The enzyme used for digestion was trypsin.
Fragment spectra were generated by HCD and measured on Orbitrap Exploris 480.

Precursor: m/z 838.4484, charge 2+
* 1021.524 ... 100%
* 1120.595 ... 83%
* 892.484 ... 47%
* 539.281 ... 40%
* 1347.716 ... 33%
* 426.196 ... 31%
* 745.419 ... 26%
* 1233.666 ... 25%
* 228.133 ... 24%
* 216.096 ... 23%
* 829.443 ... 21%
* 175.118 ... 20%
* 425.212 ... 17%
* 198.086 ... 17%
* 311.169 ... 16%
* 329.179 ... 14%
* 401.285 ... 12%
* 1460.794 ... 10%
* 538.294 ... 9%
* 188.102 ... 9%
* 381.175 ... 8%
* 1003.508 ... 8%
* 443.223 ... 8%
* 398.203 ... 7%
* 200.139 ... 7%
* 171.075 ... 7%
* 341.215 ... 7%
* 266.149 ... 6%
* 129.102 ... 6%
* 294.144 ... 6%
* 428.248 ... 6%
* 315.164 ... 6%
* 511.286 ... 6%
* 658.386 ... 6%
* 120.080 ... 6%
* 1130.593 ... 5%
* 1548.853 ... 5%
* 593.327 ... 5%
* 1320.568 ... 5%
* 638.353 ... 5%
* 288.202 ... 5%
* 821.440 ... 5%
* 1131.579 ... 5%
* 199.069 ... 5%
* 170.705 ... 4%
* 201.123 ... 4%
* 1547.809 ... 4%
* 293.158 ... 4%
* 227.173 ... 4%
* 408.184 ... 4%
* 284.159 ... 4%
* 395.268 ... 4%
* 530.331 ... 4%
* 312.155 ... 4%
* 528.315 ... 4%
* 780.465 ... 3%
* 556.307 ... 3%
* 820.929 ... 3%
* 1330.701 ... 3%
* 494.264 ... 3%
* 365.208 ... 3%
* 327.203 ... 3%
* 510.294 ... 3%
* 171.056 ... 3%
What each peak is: y1 +R at 175.118, y2 +I at 288.202, y3 +I at 401.285, y4 +E at 530.331, y5 +Q at 658.386, y6 +S at 745.419, y7 +F at 892.484, y8 +E at 1021.524, y9 +V at 1120.595, y10 +L at 1233.666, y11 +N at 1347.716, y12 +L at 1460.794, b2 +QS at 216.096, b3 +L at 329.179, b4 +N at 443.223, b5 +L at 556.307, y8-18 at 1003.508, y11-17 at 1330.701, b2-18 at 198.086, b2-17 at 199.069, b3-18 at 311.169, b3-17 at 312.155, b4-18 at 425.212, b4-17 at 426.196, b5-18 at 538.294, b5-17 at 539.281, b6-17 at 638.353, a2 at 188.102, a5 at 528.315, parent-18^2 at 829.443, internal LN-28 at 200.139, internal SL at 201.123, internal II at 227.173, internal LN at 228.133, internal SLN at 315.164, internal NLV at 327.203, internal LNL at 341.215, internal SLNL at 428.248, F immonium at 120.080
Likeliest peptide: QSLNLVEFSQEIIR
Confidence: confident
Other contenders: none in contention
Modified residues: none | Formula: C74H122N20O24 | Precursor mass error: -7.1 ppm | Matched intensity: 85% | Bonds covered: 12 of 13 | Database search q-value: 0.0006 | Measured neutral mass: 1674.882 Da | Peptide ends: one end was not made by the enzyme | Stretches of unproven order: Q1-S2